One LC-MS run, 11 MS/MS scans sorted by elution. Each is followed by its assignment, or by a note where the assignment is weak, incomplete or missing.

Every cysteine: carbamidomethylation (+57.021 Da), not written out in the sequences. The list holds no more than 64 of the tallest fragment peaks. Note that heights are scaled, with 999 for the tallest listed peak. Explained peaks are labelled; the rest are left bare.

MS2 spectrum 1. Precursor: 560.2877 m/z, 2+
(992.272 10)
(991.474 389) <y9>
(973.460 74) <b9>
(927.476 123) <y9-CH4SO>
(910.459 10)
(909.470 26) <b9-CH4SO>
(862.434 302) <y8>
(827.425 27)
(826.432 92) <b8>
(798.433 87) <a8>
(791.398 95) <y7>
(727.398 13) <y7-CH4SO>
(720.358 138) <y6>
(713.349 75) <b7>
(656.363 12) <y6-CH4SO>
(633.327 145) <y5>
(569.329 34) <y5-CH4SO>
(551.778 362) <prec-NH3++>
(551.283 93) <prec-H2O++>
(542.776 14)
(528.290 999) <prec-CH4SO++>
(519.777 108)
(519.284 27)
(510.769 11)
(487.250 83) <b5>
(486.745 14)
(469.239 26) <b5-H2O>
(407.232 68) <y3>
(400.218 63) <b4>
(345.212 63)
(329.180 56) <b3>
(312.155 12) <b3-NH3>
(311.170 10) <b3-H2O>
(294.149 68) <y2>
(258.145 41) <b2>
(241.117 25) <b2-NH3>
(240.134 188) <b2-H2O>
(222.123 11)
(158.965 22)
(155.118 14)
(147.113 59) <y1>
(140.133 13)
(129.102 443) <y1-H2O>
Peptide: KEAASPELM[Oxidation]K [99%]
Modified residues: oxidation on M9 | Stretches of unproven order: P6-E7

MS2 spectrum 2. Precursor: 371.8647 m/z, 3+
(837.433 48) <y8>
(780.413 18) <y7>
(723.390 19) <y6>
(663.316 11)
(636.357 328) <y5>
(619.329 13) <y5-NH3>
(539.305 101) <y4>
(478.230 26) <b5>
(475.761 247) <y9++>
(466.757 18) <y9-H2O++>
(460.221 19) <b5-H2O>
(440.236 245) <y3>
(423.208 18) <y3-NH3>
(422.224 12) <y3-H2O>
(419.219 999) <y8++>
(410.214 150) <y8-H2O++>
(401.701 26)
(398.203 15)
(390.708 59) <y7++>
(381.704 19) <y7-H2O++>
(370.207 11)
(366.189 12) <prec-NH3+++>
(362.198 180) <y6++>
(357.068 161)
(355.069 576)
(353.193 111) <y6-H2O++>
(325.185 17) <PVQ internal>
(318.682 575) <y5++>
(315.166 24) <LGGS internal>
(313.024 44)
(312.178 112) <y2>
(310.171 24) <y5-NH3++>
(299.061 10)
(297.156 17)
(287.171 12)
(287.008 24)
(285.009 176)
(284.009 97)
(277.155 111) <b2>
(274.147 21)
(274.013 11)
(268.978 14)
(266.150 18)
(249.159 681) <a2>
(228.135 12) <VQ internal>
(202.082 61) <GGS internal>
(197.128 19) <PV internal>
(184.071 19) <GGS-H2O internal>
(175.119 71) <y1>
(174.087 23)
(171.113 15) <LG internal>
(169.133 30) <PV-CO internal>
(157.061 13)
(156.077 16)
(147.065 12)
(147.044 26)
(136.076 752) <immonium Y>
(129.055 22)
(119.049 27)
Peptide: YLGGSPVQHR [99%]
Modified residues: none | Stretches of unproven order: none

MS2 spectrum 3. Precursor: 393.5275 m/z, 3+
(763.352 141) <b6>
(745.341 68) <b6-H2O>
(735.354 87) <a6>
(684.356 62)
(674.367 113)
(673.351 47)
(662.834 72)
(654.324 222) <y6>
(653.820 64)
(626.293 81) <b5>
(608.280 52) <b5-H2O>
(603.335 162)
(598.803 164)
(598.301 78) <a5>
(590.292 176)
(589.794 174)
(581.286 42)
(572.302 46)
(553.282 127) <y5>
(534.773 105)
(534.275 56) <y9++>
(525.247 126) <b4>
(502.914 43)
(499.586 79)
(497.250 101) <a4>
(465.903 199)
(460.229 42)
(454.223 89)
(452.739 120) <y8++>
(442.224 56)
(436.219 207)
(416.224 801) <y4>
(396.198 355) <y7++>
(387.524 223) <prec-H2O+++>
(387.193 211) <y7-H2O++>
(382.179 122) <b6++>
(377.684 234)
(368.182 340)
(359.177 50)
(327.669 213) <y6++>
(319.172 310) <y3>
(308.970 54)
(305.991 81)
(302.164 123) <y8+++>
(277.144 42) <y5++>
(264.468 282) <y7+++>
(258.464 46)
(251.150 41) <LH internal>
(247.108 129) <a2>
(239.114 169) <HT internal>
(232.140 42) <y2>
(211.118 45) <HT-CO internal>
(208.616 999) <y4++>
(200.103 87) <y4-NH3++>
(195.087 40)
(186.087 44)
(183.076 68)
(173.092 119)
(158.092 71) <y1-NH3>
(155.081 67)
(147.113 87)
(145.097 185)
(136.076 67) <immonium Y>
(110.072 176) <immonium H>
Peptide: [Gln->pyro-Glu]-QYLHTHPSGR [99%]
Modified residues: cyclisation to pyroglutamate on the N-terminus | Stretches of unproven order: G9-R10

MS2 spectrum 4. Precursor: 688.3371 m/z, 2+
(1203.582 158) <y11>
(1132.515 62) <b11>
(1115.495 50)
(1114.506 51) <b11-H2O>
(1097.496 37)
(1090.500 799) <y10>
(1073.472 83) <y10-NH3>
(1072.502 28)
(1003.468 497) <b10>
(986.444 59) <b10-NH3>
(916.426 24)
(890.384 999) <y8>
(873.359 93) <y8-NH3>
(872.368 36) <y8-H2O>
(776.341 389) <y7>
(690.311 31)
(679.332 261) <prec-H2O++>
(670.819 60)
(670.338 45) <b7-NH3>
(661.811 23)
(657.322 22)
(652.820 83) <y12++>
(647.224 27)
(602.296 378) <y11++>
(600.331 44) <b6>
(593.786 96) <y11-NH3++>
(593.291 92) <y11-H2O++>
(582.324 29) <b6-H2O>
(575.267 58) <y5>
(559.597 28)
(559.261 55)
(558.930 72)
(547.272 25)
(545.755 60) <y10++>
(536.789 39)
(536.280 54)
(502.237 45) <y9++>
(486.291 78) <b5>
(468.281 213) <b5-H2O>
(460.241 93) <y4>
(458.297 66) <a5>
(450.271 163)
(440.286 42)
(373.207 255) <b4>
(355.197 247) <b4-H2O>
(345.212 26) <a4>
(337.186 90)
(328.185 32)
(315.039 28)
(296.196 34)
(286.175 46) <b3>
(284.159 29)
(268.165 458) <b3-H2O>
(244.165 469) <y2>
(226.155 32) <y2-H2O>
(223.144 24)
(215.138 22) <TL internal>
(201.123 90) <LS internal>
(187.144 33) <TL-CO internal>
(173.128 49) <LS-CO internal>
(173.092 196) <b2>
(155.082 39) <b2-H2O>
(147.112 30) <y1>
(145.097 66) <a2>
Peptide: ATLSLNSNDSEPK [99%]
Modified residues: none | Stretches of unproven order: S7-N8

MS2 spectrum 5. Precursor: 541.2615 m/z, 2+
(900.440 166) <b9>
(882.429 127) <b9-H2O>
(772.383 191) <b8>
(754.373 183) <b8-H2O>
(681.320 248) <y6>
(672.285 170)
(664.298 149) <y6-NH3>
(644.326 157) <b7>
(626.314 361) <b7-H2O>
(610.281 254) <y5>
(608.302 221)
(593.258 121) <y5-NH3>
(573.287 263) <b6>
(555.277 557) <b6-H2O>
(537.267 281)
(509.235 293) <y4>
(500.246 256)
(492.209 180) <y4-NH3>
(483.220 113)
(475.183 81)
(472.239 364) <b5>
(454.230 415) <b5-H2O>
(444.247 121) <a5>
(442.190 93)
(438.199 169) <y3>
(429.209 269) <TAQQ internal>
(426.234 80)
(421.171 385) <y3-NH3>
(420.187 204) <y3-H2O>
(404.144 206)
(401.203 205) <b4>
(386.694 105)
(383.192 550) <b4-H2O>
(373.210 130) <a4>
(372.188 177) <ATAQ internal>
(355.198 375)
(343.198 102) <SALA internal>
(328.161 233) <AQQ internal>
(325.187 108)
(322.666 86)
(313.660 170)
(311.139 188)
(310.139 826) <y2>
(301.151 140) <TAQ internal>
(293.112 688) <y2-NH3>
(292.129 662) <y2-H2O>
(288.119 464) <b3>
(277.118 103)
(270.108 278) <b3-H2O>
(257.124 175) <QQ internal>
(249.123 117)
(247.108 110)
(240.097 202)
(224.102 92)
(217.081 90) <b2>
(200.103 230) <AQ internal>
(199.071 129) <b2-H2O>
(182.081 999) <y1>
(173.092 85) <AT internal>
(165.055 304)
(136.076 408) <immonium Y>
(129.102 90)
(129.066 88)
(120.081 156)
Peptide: ESALATAQQY [99%]
Modified residues: none | Stretches of unproven order: E1-S2

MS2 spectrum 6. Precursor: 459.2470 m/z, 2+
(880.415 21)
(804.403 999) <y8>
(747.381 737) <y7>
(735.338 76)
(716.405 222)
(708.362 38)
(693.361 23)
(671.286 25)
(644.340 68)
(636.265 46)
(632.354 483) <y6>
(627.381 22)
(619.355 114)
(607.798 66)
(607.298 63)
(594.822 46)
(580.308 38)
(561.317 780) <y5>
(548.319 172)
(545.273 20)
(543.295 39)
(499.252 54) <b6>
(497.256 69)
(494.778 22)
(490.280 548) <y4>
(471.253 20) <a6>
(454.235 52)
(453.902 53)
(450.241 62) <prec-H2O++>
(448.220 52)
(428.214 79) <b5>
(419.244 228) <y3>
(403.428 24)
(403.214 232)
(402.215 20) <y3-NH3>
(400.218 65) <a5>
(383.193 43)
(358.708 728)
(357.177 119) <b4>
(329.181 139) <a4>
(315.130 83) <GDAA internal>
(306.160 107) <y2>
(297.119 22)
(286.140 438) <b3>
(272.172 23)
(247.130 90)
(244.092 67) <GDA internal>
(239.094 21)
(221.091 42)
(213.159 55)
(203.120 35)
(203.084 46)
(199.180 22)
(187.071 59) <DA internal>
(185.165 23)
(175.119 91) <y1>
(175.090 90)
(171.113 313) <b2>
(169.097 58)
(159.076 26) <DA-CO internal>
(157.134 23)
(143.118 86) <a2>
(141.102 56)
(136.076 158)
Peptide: LGDAAAIMR [99%]
Modified residues: none | Stretches of unproven order: none

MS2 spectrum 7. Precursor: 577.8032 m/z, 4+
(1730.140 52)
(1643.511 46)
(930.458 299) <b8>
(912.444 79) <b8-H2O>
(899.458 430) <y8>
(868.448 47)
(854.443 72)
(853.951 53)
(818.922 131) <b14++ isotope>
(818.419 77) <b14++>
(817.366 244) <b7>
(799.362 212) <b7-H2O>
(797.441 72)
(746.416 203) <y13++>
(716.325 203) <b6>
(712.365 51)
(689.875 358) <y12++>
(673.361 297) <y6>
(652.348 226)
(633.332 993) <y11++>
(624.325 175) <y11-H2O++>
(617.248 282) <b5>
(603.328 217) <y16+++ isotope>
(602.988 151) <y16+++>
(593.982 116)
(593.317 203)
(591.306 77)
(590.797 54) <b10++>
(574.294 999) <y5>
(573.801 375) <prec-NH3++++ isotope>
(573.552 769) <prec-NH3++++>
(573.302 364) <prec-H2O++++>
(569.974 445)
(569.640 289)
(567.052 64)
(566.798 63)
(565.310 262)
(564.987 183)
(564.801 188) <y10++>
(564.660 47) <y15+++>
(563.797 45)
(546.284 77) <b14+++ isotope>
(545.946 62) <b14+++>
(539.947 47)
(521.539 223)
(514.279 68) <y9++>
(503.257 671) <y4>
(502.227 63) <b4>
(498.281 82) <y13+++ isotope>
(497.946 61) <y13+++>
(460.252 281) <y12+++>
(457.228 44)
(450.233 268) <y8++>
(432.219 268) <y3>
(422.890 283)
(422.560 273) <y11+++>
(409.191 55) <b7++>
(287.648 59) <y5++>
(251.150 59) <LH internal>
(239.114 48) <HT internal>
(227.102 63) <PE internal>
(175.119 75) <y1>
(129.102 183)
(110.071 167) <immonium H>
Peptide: [Gln->pyro-Glu]-QDKFDVTLLHTKPEVAAQER [99%]
Modified residues: cyclisation to pyroglutamate on the N-terminus | Stretches of unproven order: Q1-F4, P13-E14, Q18-E19

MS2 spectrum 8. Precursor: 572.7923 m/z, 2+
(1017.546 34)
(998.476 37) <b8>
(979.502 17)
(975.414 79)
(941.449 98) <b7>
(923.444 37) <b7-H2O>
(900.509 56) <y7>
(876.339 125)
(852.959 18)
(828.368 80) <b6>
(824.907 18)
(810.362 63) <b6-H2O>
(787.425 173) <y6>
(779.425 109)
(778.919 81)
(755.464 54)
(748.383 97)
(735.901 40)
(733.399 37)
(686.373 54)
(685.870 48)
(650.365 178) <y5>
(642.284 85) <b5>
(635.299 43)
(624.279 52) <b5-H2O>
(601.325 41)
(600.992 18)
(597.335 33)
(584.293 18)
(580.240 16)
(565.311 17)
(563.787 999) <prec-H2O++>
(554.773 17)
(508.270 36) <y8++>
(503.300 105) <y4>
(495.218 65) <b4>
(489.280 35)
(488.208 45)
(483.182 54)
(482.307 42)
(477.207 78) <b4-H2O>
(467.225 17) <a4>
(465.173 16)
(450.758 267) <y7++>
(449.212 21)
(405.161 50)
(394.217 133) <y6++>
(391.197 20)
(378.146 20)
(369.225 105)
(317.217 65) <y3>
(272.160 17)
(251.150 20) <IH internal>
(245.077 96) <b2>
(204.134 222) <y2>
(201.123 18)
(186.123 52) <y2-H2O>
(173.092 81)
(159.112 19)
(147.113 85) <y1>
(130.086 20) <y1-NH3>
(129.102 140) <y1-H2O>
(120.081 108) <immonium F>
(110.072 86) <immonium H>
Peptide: Q[Deamidated]DIHFWIGK [99%]
Modified residues: deamidation on Q1 | Stretches of unproven order: none

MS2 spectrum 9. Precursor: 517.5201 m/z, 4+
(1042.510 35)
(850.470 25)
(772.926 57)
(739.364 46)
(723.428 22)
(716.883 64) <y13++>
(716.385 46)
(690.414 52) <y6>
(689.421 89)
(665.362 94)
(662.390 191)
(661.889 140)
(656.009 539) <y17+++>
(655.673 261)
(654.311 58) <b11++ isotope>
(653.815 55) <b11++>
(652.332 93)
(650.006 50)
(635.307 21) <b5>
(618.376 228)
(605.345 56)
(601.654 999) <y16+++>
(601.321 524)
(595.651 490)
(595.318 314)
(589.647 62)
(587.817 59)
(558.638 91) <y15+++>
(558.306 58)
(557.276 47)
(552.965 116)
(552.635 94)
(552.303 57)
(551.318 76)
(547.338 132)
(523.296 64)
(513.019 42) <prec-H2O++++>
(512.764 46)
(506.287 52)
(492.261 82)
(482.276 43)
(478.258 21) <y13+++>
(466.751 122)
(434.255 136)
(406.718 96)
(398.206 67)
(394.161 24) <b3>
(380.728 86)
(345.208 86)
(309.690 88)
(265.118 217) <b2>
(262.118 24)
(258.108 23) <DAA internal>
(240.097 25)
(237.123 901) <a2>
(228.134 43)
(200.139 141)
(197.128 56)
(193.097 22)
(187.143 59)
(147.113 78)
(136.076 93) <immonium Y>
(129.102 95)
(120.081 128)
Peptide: TYEQLKEELGDAAAIM[Oxidation]RI [70%]

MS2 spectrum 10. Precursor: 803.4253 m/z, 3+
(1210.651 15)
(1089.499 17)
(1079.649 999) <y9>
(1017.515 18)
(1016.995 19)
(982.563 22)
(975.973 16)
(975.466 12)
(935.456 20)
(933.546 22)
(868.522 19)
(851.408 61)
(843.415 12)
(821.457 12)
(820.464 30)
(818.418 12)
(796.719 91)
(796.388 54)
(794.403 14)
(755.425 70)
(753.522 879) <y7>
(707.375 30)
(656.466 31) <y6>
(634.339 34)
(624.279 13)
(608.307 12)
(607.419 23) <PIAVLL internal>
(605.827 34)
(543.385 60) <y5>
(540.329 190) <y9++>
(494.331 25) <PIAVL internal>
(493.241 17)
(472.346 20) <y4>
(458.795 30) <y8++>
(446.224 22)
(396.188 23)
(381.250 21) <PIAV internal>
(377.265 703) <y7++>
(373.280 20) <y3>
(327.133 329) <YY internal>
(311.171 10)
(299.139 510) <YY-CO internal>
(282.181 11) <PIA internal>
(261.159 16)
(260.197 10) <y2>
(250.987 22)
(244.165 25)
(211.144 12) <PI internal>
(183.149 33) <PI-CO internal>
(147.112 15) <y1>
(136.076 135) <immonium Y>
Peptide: [Carbamyl]-TLSLNSNDSEPKYYPIAVLLK [90%]
Modified residues: carbamylation on the N-terminus | Stretches of unproven order: T1-K12

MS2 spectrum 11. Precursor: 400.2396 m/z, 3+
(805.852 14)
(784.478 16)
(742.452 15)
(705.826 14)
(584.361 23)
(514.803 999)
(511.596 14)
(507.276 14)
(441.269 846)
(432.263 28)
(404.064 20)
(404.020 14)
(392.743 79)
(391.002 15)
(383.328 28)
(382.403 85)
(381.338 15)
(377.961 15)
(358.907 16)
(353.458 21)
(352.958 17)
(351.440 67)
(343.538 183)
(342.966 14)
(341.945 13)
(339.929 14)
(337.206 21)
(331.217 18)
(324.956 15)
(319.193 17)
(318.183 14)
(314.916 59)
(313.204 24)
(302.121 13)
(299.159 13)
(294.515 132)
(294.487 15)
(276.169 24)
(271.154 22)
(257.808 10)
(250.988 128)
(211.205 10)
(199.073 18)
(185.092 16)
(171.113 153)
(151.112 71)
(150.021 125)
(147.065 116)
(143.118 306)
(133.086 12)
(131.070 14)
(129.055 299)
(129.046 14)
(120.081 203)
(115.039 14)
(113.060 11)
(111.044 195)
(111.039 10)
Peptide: no reliable match

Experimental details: Derived from Homo sapiens. Fragmented by HCD.